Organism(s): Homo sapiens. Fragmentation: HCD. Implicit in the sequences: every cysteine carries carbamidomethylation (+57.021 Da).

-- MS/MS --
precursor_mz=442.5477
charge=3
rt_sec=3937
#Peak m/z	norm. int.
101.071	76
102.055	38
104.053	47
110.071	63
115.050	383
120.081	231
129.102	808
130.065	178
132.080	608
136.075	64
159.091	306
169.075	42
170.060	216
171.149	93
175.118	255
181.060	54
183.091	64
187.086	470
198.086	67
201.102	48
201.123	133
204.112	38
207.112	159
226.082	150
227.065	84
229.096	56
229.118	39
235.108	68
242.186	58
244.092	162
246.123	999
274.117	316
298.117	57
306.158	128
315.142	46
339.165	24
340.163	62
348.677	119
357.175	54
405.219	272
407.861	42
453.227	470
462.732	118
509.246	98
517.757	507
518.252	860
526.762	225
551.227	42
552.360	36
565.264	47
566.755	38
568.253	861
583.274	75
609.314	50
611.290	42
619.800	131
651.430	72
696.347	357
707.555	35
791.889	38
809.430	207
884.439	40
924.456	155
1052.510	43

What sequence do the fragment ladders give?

The precursor, m/z 442.5477 with charge state 3+, has neutral mass 1324.621 Da.

y ladder as read from the C-terminus, with water plus a proton (19.018) as the base:
y1 175.118: +156.100 = R
y2 306.158: +131.040 = M
y3 453.227: +147.069 = F
y4 568.253: +115.026 = D
y5 696.347: +128.094 = K
y6 809.430: +113.083 = L/I
y7 924.456: +115.026 = D
y8 1052.510: +128.054 = Q
From the final y ion to the full peptide (MH+): 273.12 = perhaps C(+57.02) + L/I, or S + W (order unknown)

That gives <273.12>QDLKDFMR; these steps do not settle the rest. L is written for L/I.

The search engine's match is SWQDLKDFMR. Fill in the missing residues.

- SW: calculated 273.111, observed 273.12
Calculated mass 1324.623 Da; observed 1324.621 Da.

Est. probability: 0.99
Peak labels: {"175.12": "y1", "306.16": "y2", "453.23": "y3", "568.25": "y4", "696.35": "y5", "348.68": "y5 2+", "809.43": "y6", "405.22": "y6 2+", "924.46": "y7", "462.73": "y7 2+", "1052.51": "y8", "526.76": "y8 2+", "619.80": "y9 2+", "274.12": "b2", "551.23": "y4-NH3", "340.16": "y5-NH3 2+", "517.76": "y8-H2O 2+", "518.25": "y8-NH3 2+", "611.29": "y9-NH3 2+", "246.12": "a2", "201.12": "DL-CO internal", "229.12": "DL internal", "242.19": "LK internal", "244.09": "QD internal", "315.14": "WQ internal", "357.18": "QDL internal", "101.07": "imm(Q)", "104.05": "imm(M)", "120.08": "imm(F)", "159.09": "imm(W)"}